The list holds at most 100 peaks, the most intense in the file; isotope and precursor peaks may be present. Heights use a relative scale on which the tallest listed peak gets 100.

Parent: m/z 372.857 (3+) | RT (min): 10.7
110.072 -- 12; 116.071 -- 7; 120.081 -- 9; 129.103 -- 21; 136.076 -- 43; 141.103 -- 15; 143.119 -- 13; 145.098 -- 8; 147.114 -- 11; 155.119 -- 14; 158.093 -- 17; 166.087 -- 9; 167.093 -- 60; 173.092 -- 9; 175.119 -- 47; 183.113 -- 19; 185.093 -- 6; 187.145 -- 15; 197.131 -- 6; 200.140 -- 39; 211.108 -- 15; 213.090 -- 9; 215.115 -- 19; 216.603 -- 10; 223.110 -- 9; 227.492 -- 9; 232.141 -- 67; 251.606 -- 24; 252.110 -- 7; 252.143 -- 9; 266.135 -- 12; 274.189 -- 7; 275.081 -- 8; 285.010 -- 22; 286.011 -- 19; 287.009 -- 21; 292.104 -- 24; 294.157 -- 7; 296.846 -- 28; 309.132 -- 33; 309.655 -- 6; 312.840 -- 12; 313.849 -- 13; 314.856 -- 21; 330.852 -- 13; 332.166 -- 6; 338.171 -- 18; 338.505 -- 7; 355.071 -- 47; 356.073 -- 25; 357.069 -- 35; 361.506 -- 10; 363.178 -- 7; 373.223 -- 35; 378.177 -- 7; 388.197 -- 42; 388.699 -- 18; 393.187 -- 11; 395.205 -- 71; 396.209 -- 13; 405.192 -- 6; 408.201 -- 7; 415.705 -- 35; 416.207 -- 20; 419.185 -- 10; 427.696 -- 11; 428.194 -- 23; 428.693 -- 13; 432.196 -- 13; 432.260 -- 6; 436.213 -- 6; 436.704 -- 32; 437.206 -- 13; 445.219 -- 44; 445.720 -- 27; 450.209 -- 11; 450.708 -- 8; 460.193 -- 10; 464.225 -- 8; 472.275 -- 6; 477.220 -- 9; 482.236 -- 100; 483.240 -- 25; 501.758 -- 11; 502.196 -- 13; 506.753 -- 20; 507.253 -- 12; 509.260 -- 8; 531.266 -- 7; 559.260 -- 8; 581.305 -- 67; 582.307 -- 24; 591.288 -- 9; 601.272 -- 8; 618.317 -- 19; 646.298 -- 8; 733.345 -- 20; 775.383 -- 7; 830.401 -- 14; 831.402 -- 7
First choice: NLNH[Carbamidomethyl]VSYGR
Reliability: 90%
Competing matches: none
Molecular formula: C47H73N17O15; Calculated mass: 1115.5472 Da; Intensity explained: 44%; Backbone bonds with an ion: 8 of 8; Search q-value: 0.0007; Measured neutral mass: 1115.549 Da; Order taken from the database: none
Ions assigned:
- y(1), 175.119
- y(2), 232.141
- y(3), 395.205
- y(4), 482.236
- y(5), 581.305
- y(6), 775.383
- y(6)++, 388.197
- y(7)++, 445.219
- y(8)++, 501.758
- y(1)-NH3, 158.093
- y(2)-NH3, 215.115
- y(3)-NH3, 378.177
- y(4)-H2O, 464.225
- y(7)-H2O++, 436.213
- y(7)-NH3++, 436.704
- b(2)-NH3, 211.108
- b(5)-NH3++, 309.655
- a(2), 200.140
- int. H[Carbamidomethyl]V, 294.157
- int. NH[Carbamidomethyl], 309.132
- int. NH[Carbamidomethyl]V, 408.201
- imm(H), 110.072
- imm(Y), 136.076
- y(6)++ 13C, 388.699
- y(3) 13C, 396.209
- y(7)-NH3++ 13C, 437.206
- y(7)++ 13C, 445.720
- y(4) 13C, 483.240
- y(5) 13C, 582.307

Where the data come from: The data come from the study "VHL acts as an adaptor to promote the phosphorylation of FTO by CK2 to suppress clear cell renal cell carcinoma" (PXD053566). Sample organism: Homo sapiens. Protease used: trypsin. Instrument: Q Exactive HF, HCD.